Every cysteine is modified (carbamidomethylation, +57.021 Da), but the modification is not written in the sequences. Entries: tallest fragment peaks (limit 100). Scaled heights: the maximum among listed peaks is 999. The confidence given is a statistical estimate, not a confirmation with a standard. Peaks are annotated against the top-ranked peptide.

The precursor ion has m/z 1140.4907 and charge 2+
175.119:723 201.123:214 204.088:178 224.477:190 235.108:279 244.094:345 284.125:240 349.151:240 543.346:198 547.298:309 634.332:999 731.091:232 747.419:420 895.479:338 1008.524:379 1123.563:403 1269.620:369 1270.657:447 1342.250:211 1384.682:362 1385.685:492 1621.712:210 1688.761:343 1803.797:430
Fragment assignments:
634.33 y5
175.12 y1
1385.69 y11 iso1
747.42 y6
1008.52 y8
1269.62 y10
1384.68 y11
244.09 NE internal
547.30 y4
235.11 b2
349.15 b3
201.12 IS internal
Peptide call: YANEDGDMDFNNFISCLVR 99%
Intensity explained: 60% | Cleavages seen: 9 of 18 | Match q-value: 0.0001 | Protein match: Calpain small subunit 2 (CAPNS2, Q96L46) | Observed mass: 2278.967 Da

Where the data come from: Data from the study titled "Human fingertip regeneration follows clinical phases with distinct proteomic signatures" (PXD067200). Origin (species): Homo sapiens. Conditions of this sample: material: wound fluid; clinical group: fingertip amputation wound; treatment: silicone finger cap. Protein cleavage by trypsin. MS used: Q Exactive HF.